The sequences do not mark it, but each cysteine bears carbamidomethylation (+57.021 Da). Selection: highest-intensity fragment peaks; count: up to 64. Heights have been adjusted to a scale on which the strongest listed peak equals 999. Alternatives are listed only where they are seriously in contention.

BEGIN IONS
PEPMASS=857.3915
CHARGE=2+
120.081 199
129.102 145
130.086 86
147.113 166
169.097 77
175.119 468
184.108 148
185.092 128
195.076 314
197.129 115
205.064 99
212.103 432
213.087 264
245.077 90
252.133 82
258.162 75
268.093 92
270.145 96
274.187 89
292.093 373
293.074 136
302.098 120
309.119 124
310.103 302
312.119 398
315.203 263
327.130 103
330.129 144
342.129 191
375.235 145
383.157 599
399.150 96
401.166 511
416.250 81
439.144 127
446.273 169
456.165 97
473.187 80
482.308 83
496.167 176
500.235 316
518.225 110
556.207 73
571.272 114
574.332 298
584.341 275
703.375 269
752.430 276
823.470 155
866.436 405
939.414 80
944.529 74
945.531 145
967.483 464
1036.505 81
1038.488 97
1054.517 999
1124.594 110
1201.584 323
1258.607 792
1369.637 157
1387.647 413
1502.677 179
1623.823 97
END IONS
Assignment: NPDEGFSTYEQATVR
Certainty: confident, 99%
PTMs: none
Formula: C73H108N20O28
Monoisotopic mass: 1712.7642 Da
Share of listed intensity explained: 59%
Backbone bonds with an ion: 13 of 14
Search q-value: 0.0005
Residues the ladder does not order: N1-P2
Matched peaks: imm. F (120.08); y1 (175.12); a2 (184.11); internal PD-CO (185.09); b2-NH3 (195.08); b2 (212.10); internal PD (213.09); internal DE (245.08); y2 (274.19); internal DEG (302.10); b3-H2O (309.12); b3-NH3 (310.10); b3 (327.13); internal PDE (342.13); y3 (375.24); internal PDEG (399.15); b4-NH3 (439.14); y4 (446.27); b5-NH3 (496.17); y5 (574.33); y6 (703.38); y7 (866.44); y8 (967.48); y9-H2O (1036.51); y9 (1054.52); y10 (1201.58); y11 (1258.61); y12-H2O (1369.64); y12 (1387.65); y13 (1502.68)

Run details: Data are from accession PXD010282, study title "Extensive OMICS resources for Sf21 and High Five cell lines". Species in the dataset: Spodoptera frugiperda and Trichoplusia ni. Experimental condition: strain: Sf21; material: cells; extract: tryptic peptides, high pH reversed-phase prefractionated; method: MaxQuant Andromeda peak list, HCD FTMS. The sample was digested using trypsin. The peak lists were processed by MaxQuant, which moves fragments of known charge to their 1+ m/z.